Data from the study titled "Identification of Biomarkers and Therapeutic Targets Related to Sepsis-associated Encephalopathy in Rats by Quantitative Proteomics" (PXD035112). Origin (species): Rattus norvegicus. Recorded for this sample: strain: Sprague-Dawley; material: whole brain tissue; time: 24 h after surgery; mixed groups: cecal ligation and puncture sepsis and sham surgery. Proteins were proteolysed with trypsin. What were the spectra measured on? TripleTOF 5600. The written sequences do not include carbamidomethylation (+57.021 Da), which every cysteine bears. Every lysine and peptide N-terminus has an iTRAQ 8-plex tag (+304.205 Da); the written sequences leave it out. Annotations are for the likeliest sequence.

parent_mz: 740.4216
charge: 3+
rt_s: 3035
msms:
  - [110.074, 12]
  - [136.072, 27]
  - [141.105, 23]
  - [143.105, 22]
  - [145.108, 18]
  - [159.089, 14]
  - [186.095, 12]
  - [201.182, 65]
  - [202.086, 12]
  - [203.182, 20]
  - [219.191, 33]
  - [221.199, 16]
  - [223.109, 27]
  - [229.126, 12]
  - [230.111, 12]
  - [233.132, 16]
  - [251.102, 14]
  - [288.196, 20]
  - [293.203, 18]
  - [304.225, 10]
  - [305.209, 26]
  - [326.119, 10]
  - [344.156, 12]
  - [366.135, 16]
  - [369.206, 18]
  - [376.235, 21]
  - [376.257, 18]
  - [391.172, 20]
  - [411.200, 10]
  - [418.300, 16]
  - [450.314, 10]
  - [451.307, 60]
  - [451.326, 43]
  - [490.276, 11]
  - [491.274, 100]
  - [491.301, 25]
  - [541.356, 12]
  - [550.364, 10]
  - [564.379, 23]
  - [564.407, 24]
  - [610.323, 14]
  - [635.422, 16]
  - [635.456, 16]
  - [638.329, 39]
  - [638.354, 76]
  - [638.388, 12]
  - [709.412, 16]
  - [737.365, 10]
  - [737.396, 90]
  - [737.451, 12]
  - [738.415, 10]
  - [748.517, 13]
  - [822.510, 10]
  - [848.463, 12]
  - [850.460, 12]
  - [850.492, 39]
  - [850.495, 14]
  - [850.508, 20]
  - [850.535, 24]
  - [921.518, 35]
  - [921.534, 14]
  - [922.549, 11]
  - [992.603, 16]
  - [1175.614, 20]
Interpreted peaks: 451.326 y1; 564.407 y2; 748.517 y4; 491.274 b2; 638.354 b3; 850.495 b5; 921.534 b6; 1175.614 b9-H2O; 344.156 AANS internal
Match: ADFVLAANSYDLAIK - 0.99
Elemental formula: C88[13C]14H163N23[15N]2O29 | Theoretical neutral mass: 2218.2459 Da | Bonds covered: 7 of 14 | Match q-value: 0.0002 | Source protein: Peptidyl-prolyl cis-trans isomerase FKBP8 (Fkbp8, Q3B7U9) | Position in protein: 226-240 | Measured neutral mass: 2218.243 Da